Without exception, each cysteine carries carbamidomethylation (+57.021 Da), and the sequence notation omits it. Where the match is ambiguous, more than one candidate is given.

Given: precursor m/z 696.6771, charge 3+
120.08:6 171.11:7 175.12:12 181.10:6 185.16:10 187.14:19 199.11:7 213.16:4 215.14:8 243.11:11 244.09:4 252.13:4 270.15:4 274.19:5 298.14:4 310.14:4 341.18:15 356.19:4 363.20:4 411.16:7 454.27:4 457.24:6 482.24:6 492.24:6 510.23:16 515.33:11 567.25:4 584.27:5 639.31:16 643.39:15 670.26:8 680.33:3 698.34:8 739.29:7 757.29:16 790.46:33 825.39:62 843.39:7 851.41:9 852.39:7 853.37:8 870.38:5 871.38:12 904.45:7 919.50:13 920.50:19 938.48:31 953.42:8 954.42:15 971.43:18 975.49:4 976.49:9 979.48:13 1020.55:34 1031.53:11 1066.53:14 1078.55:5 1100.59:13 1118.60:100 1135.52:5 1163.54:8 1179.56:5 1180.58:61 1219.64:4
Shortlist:
  GTDHVCSLTPTEFQQLVR - 0.99
Mods: only the fixed ones | Elemental formula: C89H142N26O30S | Matched intensity: 27% | Backbone bonds with an ion: 13 of 17 | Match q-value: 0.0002 | Observed mass: 2087.009 Da
Peaks accounted for: 175.12 y1; 274.19 y2; 515.33 y4; 643.39 y5; 790.46 y6; 919.50 y7; 1020.55 y8; 411.16 b4; 510.23 b5; 670.26 b6; 757.29 b7; 870.38 b8; 971.43 b9; 739.29 b7-H2O; 953.42 b9-H2O; 482.24 a5; 120.08 imm(F)

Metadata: Organisms in this study: Spodoptera frugiperda and Trichoplusia ni. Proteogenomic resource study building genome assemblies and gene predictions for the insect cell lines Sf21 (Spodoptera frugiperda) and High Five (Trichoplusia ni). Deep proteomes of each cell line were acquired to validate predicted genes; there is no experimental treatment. Conditions of this sample: strain: High Five; material: cells; extract: tryptic peptides, high pH reversed-phase prefractionated; method: MaxQuant Andromeda peak list, HCD FTMS. The protease used was trypsin. The peak lists were processed by MaxQuant, which moves fragments of known charge to their 1+ m/z.